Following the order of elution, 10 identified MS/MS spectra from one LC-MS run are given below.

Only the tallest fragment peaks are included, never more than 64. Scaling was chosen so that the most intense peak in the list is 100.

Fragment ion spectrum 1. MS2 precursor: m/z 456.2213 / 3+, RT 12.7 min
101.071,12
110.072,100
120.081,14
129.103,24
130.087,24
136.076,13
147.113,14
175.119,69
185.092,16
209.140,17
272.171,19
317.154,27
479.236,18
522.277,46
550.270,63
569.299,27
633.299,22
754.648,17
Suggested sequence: HVGAGGAPSPM(+15.99)VDR - probable
Matched intensity: 75% | Observed mass: 1365.642 Da
Assignments: 110.07 (Imm-H); 175.12 (y1); 550.27 (b7); 522.28 (a7); 317.15 (y5^2+); 569.30 (y5-64); 633.30 (y5); 479.24 (b6); 209.14 (a2); 185.09 (internal-PS)

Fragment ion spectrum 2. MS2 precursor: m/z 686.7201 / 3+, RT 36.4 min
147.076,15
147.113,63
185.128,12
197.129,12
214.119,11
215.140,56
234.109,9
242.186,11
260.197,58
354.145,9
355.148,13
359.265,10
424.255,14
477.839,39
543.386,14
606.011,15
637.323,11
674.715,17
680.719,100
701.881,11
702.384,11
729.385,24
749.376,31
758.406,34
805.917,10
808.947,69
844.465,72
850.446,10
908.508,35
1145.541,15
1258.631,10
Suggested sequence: ELKATLVGRDESTDLAVIK - probable
Matched intensity: 73% | Observed mass: 2057.138 Da
Assignments: 680.72 (precursor-18^3+); 844.47 (y16^2+); 808.95 (y15^2+); 147.11 (y1); 260.20 (y2); 215.14 (a2); 908.51 (y17^2+); 749.38 (b14-18^2+); 606.01 (y17^3+); 424.26 (b4-18); 543.39 (y5); 185.13 (internal-LA); 242.19 (y2-18); 702.38 (y13^2+ isotope); 701.88 (y13^2+); 850.45 (b16^2+); 805.92 (b15-18^2+); 359.27 (y3)

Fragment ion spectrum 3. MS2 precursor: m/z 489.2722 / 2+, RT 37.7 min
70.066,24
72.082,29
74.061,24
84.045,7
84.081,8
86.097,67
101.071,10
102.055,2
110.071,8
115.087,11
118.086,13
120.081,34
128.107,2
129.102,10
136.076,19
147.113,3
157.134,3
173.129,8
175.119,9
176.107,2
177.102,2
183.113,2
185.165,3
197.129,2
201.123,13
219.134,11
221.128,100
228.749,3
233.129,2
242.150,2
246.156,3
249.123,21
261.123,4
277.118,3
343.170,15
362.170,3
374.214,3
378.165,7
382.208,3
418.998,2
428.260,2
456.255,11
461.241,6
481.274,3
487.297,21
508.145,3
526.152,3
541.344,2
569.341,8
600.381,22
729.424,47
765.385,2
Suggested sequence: TFEILQAR - probable
Matched intensity: 61% | Observed mass: 976.530 Da
Assignments: 221.13 (a2); 86.10 (Imm-L/I); 729.42 (y6); 120.08 (Imm-F); 74.06 (a1); 600.38 (y5); 487.30 (y4); 249.12 (b2); 101.07 (Imm-Q); 175.12 (y1); 84.05 (Imm-E-18); 378.17 (b3); 246.16 (y2); 374.21 (y3); 277.12 (internal-FE); 242.15 (internal-LQ); 102.06 (Imm-E)

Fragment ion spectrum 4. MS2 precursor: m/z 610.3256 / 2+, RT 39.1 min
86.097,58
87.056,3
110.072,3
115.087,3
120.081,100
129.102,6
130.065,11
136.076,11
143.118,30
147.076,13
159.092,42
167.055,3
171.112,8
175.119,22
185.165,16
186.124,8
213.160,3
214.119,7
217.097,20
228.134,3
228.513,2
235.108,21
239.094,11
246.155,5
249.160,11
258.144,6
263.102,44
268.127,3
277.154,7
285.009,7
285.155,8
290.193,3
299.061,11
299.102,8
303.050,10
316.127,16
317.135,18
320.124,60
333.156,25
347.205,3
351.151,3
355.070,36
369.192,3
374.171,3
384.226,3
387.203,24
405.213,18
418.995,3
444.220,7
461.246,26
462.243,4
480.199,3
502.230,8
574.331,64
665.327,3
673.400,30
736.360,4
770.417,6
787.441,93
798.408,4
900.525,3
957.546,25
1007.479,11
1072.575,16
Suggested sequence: FDGINVINTAR - confident
Matched intensity: 64% | Observed mass: 1218.637 Da
Assignments: 120.08 (Imm-F); 787.44 (y7); 574.33 (y5); 320.12 (b3); 86.10 (Imm-L/I); 263.10 (b2); 143.12 (internal-GI-28); 673.40 (y6); 461.25 (y4); 957.55 (y9); 175.12 (y1); 235.11 (a2); 185.17 (internal-VI-28); 1072.58 (y10); 171.11 (internal-GI); 285.16 (internal-GIN); 186.12 (internal-NV-28); 444.22 (y4-17); 214.12 (internal-NV); 770.42 (y7-17); 246.16 (y2); 213.16 (internal-VI); 384.23 (internal-GINV); 900.53 (y8); 228.13 (internal-IN); 347.21 (y3); 87.06 (Imm-N)

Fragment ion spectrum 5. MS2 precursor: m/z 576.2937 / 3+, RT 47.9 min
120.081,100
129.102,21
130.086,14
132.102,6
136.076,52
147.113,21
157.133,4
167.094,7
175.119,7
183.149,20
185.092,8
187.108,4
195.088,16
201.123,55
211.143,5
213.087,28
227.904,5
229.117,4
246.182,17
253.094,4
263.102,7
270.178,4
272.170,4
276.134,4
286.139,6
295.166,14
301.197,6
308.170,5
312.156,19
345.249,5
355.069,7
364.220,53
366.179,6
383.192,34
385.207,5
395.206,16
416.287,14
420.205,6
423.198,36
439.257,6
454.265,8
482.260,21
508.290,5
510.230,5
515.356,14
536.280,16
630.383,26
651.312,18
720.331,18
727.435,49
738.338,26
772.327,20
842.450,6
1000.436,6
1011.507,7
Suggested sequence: DLGHIDSFDPDVAVVK - confident
Matched intensity: 79% | Observed mass: 1725.859 Da
Assignments: 120.08 (Imm-F); 201.12 (a2); 364.22 (y7^2+); 727.44 (y7); 423.20 (b4); 383.19 (internal-PDVA); 213.09 (internal-DP); 738.34 (b7); 630.38 (y6); 129.10 (y1-18); 482.26 (internal-PDVAV); 147.11 (y1); 312.16 (internal-PDV); 720.33 (b7-18); 651.31 (b6); 246.18 (y2); 195.09 (internal-GH); 536.28 (b5); 395.21 (a4); 515.36 (y5); 416.29 (y4); 130.09 (y1-17); 185.09 (internal-DP-28); 167.09 (internal-GH-28); 263.10 (internal-FD); 366.18 (internal-HID); 286.14 (b3); 1000.44 (b9); 842.45 (y8); 508.29 (a5); 308.17 (internal-LGH); 345.25 (y3); 385.21 (internal-DVAV); 229.12 (b2); 270.18 (internal-VAV)

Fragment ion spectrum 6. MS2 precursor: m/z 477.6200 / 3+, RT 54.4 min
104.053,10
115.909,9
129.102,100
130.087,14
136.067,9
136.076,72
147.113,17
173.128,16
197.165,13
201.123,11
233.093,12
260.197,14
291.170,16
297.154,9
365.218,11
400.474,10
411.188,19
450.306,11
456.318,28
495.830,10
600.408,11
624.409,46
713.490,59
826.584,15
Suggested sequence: KFSISMIPAPVLK - probable
Matched intensity: 44% | Observed mass: 1429.838 Da
Assignments: 129.10 (y1-18); 624.41 (y6); 456.32 (y4); 147.11 (y1); 130.09 (y1-17); 260.20 (y2); 365.22 (internal-PAPV); 104.05 (Imm-M)

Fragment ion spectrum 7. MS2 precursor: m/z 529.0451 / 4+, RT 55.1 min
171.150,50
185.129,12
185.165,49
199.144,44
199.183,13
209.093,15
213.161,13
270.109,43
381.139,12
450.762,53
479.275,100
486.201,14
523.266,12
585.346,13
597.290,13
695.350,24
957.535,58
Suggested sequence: VVEPGDFSILVGPNSVDLKK - probable
Matched intensity: 81% | Observed mass: 2112.151 Da
Assignments: 479.28 (y9^2+); 957.54 (y9); 450.76 (y8^2+); 171.15 (a2); 185.17 (internal-LV-28); 199.14 (b2); 270.11 (internal-PGD); 585.35 (y11^2+); 213.16 (internal-LV); 597.29 (b6)

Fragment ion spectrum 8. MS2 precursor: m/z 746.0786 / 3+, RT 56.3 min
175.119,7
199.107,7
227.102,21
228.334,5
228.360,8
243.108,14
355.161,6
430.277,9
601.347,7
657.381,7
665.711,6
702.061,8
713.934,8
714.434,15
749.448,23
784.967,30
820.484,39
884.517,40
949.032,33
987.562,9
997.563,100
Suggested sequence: GGQPEQAAAILGRPFAIEGVVR - confident
Matched intensity: 88% | Observed mass: 2235.214 Da
Assignments: 997.56 (y19^2+); 884.52 (y17^2+); 820.48 (y16^2+); 949.03 (y18^2+); 784.97 (y15^2+); 749.45 (y14^2+); 227.10 (internal-PE); 243.11 (b3); 430.28 (y4); 987.56 (y9); 713.93 (y13^2+); 199.11 (internal-PE-28); 175.12 (y1); 657.38 (y12^2+); 355.16 (internal-QPE)

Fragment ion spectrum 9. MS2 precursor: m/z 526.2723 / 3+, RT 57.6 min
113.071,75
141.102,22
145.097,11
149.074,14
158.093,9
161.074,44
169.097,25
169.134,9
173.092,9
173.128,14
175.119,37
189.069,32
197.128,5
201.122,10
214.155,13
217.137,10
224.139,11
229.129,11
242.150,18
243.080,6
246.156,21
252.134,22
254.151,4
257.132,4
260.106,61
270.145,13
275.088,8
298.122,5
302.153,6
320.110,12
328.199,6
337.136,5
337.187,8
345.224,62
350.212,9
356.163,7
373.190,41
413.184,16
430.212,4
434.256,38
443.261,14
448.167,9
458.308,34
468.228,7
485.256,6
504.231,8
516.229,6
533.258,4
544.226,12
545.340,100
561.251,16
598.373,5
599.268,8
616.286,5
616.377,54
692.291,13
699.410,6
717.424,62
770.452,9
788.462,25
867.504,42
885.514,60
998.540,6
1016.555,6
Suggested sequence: GMMQLMPATASLVAR - confident
Matched intensity: 82% | Observed mass: 1575.795 Da
Assignments: 545.34 (y5); 345.22 (y3); 717.42 (y7); 260.11 (internal-MQ); 885.51 (y9); 616.38 (y6); 161.07 (a2); 867.50 (y9-18); 373.19 (internal-MQL); 434.26 (y9-18^2+); 175.12 (y1); 458.31 (y4); 189.07 (b2); 788.46 (y8); 169.10 (internal-PA); 252.13 (internal-PAT-18); 141.10 (internal-PA-28); 246.16 (y2); 242.15 (internal-QL); 561.25 (b5); 443.26 (y9^2+); 173.13 (internal-SL-28); 270.15 (internal-PAT); 692.29 (b6); 214.16 (internal-QL-28); 544.23 (b5-17); 320.11 (b3); 145.10 (internal-AT-28); 229.13 (y2-17); 201.12 (internal-SL); 448.17 (b4); 173.09 (internal-AT); 770.45 (y8-18); 158.09 (y1-17); 350.21 (y7-18^2+); 504.23 (internal-MMQL); 1016.56 (y10); 328.20 (y3-17); 998.54 (y10-18); 699.41 (y7-18); 598.37 (y6-18); 533.26 (a5)

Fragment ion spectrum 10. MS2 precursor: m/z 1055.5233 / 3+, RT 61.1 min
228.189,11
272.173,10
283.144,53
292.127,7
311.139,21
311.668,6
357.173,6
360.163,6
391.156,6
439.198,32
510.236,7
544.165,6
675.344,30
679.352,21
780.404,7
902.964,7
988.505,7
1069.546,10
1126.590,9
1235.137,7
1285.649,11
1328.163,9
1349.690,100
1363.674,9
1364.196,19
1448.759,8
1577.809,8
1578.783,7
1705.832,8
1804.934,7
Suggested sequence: FYQASTSELYGLVQEVPQSEKTPFYPR - probable
Matched intensity: 78% | Observed mass: 3163.548 Da
Assignments: 1349.69 (y11); 283.14 (a2); 439.20 (b3); 675.34 (y11^2+); 311.14 (b2); 679.35 (y5); 1069.55 (y18^2+); 272.17 (y2); 1363.67 (y24^2+); 1328.16 (y23^2+); 1705.83 (y14); 1577.81 (y13); 1448.76 (y12); 510.24 (b4); 780.40 (y6); 1804.93 (y15); 292.13 (internal-YQ); 902.96 (y15^2+)

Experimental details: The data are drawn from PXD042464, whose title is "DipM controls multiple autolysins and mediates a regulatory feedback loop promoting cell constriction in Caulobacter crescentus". The sample comes from Caulobacter vibrioides. Experimental condition: strain: NA1000 derivative; material: cells; extract: anti-FLAG co-immunoprecipitation after formaldehyde crosslinking. Cleavage enzyme: trypsin. The peptide ions were fragmented by HCD; the mass spectrometer was Q Exactive Plus.